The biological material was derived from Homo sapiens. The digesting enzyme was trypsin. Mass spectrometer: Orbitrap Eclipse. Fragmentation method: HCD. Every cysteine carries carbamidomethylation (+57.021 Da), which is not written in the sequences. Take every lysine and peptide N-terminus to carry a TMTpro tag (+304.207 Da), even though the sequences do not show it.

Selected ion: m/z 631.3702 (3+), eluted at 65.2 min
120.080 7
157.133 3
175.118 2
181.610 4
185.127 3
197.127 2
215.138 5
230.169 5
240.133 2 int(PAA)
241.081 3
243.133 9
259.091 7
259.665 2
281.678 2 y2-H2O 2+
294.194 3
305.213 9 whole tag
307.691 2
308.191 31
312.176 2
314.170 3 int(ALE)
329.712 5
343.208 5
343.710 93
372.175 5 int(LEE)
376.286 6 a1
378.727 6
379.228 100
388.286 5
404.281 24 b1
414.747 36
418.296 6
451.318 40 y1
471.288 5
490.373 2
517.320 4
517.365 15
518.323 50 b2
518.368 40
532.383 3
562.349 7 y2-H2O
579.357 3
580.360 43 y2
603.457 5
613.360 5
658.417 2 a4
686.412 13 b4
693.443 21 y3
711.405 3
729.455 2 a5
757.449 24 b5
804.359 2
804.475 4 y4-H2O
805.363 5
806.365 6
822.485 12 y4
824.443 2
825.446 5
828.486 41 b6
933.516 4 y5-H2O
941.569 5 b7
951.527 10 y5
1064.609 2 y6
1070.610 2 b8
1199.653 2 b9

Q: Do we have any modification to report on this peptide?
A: Modifications to report: none.

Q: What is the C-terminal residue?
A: Lysine, K.

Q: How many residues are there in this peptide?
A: Peptide length = 12 residues.

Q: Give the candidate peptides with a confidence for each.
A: VNPAAALEELEK, probability 99%

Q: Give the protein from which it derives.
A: U3 small nucleolar RNA-associated protein 14 homolog A (UTP14A, Q9BVJ6), residues 274 to 285.

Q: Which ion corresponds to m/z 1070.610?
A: m/z 1070.610 corresponds to b8, i.e. the first 8 residues (VNPAAALE), charge 1+.

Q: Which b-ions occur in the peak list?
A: b1, b2, b4, b5, b6, b7, b8 and b9.